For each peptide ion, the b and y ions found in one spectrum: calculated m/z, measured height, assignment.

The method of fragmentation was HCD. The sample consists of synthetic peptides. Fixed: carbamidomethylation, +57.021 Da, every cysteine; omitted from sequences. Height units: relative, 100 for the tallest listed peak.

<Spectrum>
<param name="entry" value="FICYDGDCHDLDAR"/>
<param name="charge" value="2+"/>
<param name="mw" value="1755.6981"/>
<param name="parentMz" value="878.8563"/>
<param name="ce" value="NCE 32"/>
<mz_values>175.12 246.16 261.16 361.18 421.19 443.70 474.27 529.72 587.23 589.29 668.76 699.28 726.35 748.78 805.32 886.38 1001.41 1058.43 1168.42 1173.46 1283.45 1336.52 1396.53 1496.55 1511.56</mz_values>
<intensity_values>10 100 20 9 24 3 20 10 6 16 9 2 15 44 9 31 8 48 2 43 5 35 1 34 8</intensity_values>
<label>"y1" "y2" "b2" "y3" "b3" "y7^2" "y4" "y9^2" "y10^2" "y5" "y11^2" "b5" "y6" "y12^2" "y13^2" "y7" "y8" "y9" "b9" "y10" "b10" "y11" "b11" "y12" "b12"</label>
</Spectrum>

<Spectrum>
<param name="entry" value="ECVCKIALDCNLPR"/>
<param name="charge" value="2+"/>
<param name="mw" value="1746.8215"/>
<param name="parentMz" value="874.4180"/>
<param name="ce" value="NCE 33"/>
<mz_values>175.12 272.17 290.08 385.26 389.15 499.30 549.18 600.33 659.33 677.27 680.35 729.88 774.36 790.36 809.90 861.40 887.44 958.48 974.48 1071.56 1089.51 1199.66 1359.69 1458.76 1476.66</mz_values>
<intensity_values>3 15 29 4 12 3 5 5 36 3 8 5 23 15 5 6 29 100 2 66 3 27 27 7 1</intensity_values>
<label>"y1" "y2" "b2" "y3" "b3" "y4" "b4" "y10^2" "y5" "b5" "y11^2" "y12^2" "y6" "b6" "y13^2" "b7" "y7" "y8" "b8" "y9" "b9" "y10" "y11" "y12" "b12"</label>
</Spectrum>

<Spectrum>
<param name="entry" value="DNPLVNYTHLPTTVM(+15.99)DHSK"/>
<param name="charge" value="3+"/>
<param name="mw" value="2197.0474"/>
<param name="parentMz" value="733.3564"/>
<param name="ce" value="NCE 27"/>
<mz_values>147.11 230.08 234.14 327.13 371.20 440.21 486.23 516.24 539.28 572.79 633.27 641.32 691.84 732.33 733.87 773.37 816.39 830.39 833.38 879.93 934.43 936.47 985.00 1031.48 1144.57 1167.58 1281.63 1382.67</mz_values>
<intensity_values>4 60 4 27 10 27 2 42 8 6 8 10 12 6 100 12 4 88 8 98 4 31 94 65 8 4 2 2</intensity_values>
<label>"y1" "b2" "y2" "b3" "y3" "b4" "y4" "y9^2" "b5" "y10^2" "y5" "y11^2" "y12^2" "y6" "b13^2" "y13^2" "b7" "y14^2" "y7" "y15^2" "y8" "y16^2" "y17^2" "y9" "y10" "b10" "y11" "y12"</label>
</Spectrum>

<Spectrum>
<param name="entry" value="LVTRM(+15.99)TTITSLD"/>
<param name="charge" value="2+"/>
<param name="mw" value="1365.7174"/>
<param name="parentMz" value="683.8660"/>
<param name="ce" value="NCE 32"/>
<mz_values>134.04 213.16 247.13 334.16 410.22 435.21 466.77 470.31 517.29 560.81 718.39 819.44 932.52 1033.57 1120.60 1154.57</mz_values>
<intensity_values>14 100 90 16 29 9 11 7 13 12 12 89 94 48 78 16</intensity_values>
<label>"y1" "b2" "y2" "y3" "b7^2" "y4" "b8^2" "b4" "b9^2" "b10^2" "b6" "b7" "b8" "b9" "b10" "y10"</label>
</Spectrum>

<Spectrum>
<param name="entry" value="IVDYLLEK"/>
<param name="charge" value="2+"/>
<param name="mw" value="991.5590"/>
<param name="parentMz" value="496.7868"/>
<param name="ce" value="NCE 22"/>
<mz_values>147.11 213.16 276.16 328.19 389.24 440.24 502.32 665.39 780.41 879.48</mz_values>
<intensity_values>1 38 2 4 2 1 2 7 100 22</intensity_values>
<label>"y1" "b2" "y2" "b3" "y3" "y7^2" "y4" "y5" "y6" "y7"</label>
</Spectrum>

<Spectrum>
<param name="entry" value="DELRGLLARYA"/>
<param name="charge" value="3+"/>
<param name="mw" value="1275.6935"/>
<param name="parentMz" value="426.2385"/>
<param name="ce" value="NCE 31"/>
<mz_values>245.08 253.12 286.15 297.17 409.22 460.28 480.26 512.80 514.26 516.82 571.28 581.34 593.34 684.37 706.42 763.45</mz_values>
<intensity_values>10 5 1 5 11 16 71 2 3 100 10 14 39 17 1 7</intensity_values>
<label>"b2" "y2" "b5^2" "y5^2" "y3" "y8^2" "y4" "b9^2" "b4" "y9^2" "b5" "y10^2" "y5" "b6" "y6" "y7"</label>
</Spectrum>

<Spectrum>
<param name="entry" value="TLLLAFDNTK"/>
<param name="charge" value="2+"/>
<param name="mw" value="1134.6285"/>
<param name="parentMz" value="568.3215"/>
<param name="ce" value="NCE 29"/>
<mz_values>147.11 215.14 248.16 328.22 362.20 404.71 441.31 461.26 477.23 512.34 624.30 695.34 808.42 921.50 1034.59</mz_values>
<intensity_values>2 100 2 42 11 2 4 2 12 1 35 87 75 79 1</intensity_values>
<label>"y1" "b2" "y2" "b3" "y3" "y7^2" "b4" "y8^2" "y4" "b5" "y5" "y6" "y7" "y8" "y9"</label>
</Spectrum>